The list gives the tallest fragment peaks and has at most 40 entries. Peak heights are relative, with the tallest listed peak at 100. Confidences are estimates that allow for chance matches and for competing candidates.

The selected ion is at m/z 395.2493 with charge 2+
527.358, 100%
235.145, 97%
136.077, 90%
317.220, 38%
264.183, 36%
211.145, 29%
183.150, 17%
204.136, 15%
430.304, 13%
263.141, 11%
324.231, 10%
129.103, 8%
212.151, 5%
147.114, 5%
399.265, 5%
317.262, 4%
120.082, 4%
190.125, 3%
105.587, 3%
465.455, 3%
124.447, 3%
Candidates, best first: {"YVPLLGK": "almost certain"}
PTMs: none; Monoisotopic mass: 788.4796 Da; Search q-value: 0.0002; Protein: SnoaL-like domain-containing protein (C3Y92_01525, A0A4P6HJK9); Residues: 86-92; Measured neutral mass: 788.484 Da; Residues whose order the peaks leave open: Y1-V2
Marked peaks: 527.358: y5, 235.145: a2, 136.077: imm. Y, 317.220: y3, 264.183: y5++, 211.145: internal PL, 183.150: internal PL-CO, 204.136: y2, 430.304: y4, 263.141: b2, 324.231: internal PLL, 129.103: y1-H2O, 147.114: y1

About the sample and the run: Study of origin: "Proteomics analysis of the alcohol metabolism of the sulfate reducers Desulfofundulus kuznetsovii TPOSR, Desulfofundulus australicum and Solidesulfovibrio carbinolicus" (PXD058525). Enzymatic digestion was performed using trypsin. These are HCD spectra acquired on Orbitrap Exploris 480.